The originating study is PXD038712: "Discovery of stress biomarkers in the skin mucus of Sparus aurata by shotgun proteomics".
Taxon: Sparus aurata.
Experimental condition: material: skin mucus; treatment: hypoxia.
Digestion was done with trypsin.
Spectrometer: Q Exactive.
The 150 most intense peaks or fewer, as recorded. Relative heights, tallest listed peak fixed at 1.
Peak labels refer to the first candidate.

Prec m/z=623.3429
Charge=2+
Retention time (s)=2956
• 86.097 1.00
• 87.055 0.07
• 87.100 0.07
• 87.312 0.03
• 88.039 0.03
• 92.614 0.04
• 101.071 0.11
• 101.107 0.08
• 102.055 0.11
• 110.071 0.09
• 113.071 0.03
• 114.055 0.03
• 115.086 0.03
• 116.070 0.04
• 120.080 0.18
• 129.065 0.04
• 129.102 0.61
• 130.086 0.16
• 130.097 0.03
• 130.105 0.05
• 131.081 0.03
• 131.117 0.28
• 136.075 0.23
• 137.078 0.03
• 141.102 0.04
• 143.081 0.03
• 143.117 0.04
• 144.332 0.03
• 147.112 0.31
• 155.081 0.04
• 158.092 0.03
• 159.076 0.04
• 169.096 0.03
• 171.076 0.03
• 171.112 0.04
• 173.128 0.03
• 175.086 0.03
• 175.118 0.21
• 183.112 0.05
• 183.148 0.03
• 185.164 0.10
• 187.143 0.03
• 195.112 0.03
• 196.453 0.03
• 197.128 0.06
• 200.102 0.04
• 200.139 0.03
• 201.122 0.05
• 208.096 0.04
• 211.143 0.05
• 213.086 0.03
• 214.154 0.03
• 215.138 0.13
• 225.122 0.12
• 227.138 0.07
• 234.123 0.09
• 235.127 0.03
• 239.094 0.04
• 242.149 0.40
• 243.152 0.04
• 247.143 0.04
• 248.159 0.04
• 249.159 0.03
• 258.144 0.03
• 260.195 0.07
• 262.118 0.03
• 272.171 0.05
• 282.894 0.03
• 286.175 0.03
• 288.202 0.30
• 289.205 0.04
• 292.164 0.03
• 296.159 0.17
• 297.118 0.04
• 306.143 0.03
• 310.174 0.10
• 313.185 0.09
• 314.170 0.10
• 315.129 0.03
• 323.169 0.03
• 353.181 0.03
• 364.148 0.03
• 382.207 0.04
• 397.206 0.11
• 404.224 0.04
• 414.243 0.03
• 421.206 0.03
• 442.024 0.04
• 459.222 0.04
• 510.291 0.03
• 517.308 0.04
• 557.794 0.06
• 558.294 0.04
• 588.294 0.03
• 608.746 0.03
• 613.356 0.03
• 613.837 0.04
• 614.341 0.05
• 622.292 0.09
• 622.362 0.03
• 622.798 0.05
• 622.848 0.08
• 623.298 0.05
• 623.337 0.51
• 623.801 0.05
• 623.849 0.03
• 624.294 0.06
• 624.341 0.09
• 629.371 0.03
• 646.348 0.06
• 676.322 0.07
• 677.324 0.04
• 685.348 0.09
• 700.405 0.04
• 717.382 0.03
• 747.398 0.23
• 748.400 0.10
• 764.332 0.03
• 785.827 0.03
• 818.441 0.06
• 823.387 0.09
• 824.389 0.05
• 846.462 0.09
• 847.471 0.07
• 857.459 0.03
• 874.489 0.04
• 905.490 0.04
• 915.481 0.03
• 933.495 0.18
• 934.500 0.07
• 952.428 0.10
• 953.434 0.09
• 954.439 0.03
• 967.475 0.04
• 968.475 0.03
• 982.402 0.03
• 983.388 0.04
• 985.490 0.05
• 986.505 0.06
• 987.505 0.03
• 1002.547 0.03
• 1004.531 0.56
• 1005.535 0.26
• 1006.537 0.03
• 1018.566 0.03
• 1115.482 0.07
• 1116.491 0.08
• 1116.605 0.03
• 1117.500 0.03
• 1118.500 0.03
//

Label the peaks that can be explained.
86.097 is Imm-L/I, 87.100 is Imm-L/I 13C, 101.071 is Imm-Q, 102.055 is Imm-E, 158.092 is y(1)-NH3, 175.118 is y(1), 214.154 is a(2), 225.122 is b(2)-NH3, 242.149 is b(2), 243.152 is b(2) 13C, 258.144 is ASV internal, 296.159 is b(3)-NH3, 313.185 is b(3), 382.207 is b(4)-H2O, 404.224 is y(3), 517.308 is y(4), 557.794 is y(10)-H2O++, 558.294 is y(10)-H2O++ 13C, 623.337 is precursor++, 646.348 is y(5), 747.398 is y(6), 748.400 is y(6) 13C, 846.462 is y(7), 847.471 is y(7) 13C, 915.481 is y(8)-H2O, 933.495 is y(8), 934.500 is y(8) 13C, 1004.531 is y(9), 1005.535 is y(9) 13C, 1006.537 is y(9) 13C2

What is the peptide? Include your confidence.
#1 LQASVTELQTR (99%)
Probable co-eluting peptide: KYEFGESDLR/2 at m/z 622.30, with 288.202 is y(2), 292.164 is b(2), 421.206 is b(3), 676.322 is y(6), 823.387 is y(7), 952.428 is y(8)